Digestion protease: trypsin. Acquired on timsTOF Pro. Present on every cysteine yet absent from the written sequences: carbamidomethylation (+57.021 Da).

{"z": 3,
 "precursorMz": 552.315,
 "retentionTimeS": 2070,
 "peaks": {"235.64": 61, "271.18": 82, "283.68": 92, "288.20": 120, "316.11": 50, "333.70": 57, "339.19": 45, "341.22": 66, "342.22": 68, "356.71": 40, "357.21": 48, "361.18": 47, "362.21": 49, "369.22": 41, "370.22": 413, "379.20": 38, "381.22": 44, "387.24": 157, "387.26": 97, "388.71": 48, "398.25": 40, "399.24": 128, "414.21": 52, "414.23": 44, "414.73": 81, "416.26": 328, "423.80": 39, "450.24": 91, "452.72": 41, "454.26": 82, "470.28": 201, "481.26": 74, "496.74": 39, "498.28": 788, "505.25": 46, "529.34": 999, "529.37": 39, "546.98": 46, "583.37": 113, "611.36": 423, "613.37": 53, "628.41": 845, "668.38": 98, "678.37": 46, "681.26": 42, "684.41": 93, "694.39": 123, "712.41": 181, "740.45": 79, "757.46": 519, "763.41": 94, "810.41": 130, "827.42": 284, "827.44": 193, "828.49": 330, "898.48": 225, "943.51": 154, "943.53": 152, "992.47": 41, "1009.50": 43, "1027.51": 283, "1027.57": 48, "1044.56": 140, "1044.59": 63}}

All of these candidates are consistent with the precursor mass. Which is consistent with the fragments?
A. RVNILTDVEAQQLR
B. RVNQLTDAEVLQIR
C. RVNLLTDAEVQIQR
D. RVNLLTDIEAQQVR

Option B: RVNQLTDAEVLQIR. Matched ions (b and y): 3 for A, 17 for B, 2 for C and 1 for D.

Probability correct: 0.99
Assignments:
- y(2), 288.20
- y(3), 416.26
- y(4), 529.34
- y(5), 628.41
- y(6), 757.46
- y(7), 828.49
- y(8), 943.51
- y(9), 1044.56
- b(3), 370.22
- b(4), 498.28
- b(5), 611.36
- b(6), 712.41
- b(6)^2, 356.71
- b(7), 827.44
- b(7)^2, 414.23
- b(8), 898.48
- b(9), 1027.51
- y(2)-NH3, 271.18
- y(3)-H2O, 398.25
- y(3)-NH3, 399.24
- b(4)-NH3, 481.26
- b(6)-H2O, 694.39
- b(7)-NH3, 810.41
- b(9)-H2O, 1009.50
- b(9)-H2O^2, 505.25
- a(3), 342.22
- a(4), 470.28
- a(5), 583.37
- a(6), 684.41
- int DAE, 316.11
- int VLQ, 341.22